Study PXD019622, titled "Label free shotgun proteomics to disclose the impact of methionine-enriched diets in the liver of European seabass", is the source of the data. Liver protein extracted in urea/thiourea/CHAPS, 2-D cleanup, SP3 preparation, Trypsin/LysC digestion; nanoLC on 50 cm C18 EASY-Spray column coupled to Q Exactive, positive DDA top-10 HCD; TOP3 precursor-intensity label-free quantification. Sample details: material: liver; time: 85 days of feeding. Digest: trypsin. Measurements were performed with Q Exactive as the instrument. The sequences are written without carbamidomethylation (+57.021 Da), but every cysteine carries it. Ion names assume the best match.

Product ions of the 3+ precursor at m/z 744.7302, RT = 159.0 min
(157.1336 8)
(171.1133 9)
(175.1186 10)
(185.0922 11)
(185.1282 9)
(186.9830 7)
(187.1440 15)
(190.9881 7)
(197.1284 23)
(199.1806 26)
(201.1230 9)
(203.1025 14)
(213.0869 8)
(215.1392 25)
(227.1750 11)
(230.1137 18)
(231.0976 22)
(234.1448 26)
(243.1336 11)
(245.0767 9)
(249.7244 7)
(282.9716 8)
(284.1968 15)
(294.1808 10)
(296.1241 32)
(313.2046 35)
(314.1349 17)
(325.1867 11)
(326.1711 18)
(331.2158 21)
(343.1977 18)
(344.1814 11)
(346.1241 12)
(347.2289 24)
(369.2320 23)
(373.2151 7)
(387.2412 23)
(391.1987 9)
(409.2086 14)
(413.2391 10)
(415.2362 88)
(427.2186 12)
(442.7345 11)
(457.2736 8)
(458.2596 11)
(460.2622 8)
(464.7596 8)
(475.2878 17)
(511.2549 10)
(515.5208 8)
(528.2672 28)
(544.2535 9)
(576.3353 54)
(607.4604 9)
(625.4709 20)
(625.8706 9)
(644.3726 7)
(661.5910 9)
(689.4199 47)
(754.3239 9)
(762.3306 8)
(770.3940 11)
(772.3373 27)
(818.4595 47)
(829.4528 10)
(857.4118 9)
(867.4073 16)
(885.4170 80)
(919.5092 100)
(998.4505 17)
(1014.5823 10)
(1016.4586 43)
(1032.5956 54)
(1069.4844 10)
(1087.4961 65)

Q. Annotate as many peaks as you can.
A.
mz,ion
234.1448,y2 +SK
347.2289,y3 +L
475.2878,y4 +Q
576.3353,y5 +T
689.4199,y6 +L
818.4595,y7 +E
919.5092,y8 +T
460.2622,y8 2+
1032.5956,y9 +L
213.0869,b2 +DP
314.1349,b3 +T
427.2186,b4 +L
528.2672,b5 +T
772.3373,b7 +DE
885.4170,b8 +L
1016.4586,b9 +M
1087.4961,b10 +A
457.2736,y4-H2O
458.2596,y4-NH3
1014.5823,y9-H2O
296.1241,b3-H2O
409.2086,b4-H2O
754.3239,b7-H2O
867.4073,b8-H2O
998.4505,b9-H2O
1069.4844,b10-H2O
185.0922,a2
157.1336,int(AI-CO)
185.1282,int(AI)
187.1440,int(TL-CO)
197.1284,int(TL-H2O)
199.1806,int(IL-CO)
201.1230,int(LS)
203.1025,int(TE-CO)
215.1392,int(TL)
227.1750,int(IL)
230.1137,int(TQ)
231.0976,int(TE)
243.1336,int(EL)
245.0767,int(DE)
325.1867,int(LTQ-H2O)
326.1711,int(LTE-H2O)
343.1977,int(LTQ)
344.1814,int(LTE)
346.1241,int(TDE)
413.2391,int(PTLT)

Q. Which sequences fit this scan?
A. DPTLTDELMAILTELTQLSK
Posterior probability: 99%